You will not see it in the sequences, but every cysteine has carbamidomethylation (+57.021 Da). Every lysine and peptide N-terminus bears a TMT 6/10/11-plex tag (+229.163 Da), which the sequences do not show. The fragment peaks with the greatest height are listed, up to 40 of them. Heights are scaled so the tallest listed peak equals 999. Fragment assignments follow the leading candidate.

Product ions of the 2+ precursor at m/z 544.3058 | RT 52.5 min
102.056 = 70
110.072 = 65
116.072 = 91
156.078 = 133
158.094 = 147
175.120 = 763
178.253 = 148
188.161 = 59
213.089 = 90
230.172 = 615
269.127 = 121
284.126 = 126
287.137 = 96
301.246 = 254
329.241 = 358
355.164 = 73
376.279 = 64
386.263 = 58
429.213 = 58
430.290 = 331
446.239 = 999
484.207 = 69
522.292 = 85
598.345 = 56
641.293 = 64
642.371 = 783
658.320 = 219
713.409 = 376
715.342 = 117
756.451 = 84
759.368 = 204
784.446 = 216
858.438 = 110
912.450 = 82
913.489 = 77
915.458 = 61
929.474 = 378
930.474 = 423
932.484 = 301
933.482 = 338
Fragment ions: immonium E = 102.056, y1-17 = 158.094, y1 = 175.120, PD internal = 213.089, intact tag = 230.172, PDA internal = 284.126, y2-17 = 287.137, a1 = 301.246, b1 = 329.241, PDAA internal = 355.164, y4-17 = 429.213, b2 = 430.290, y4 = 446.239, PDAAE internal = 484.207, y6-17 = 641.293, b4 = 642.371, y6 = 658.320, b5 = 713.409, a6 = 756.451, y7 = 759.368, b6 = 784.446, b7 = 913.489
Peptide: VTPDAAER - 99%
Modifications: only the fixed ones
Calculated mass: 1086.5872 Da
Precursor error: +9.0 ppm
Matched intensity: 69%
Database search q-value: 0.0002

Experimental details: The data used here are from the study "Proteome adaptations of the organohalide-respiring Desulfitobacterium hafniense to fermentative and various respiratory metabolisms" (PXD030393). The specimen is from Desulfitobacterium hafniense DCB-2. Sample conditions: strain: DCB-2; material: cells; extract: OFF-Gel peptide fraction; fraction: 01. Peptides were produced with trypsin as the protease. Which instrument and fragmentation? Orbitrap Fusion Lumos and HCD.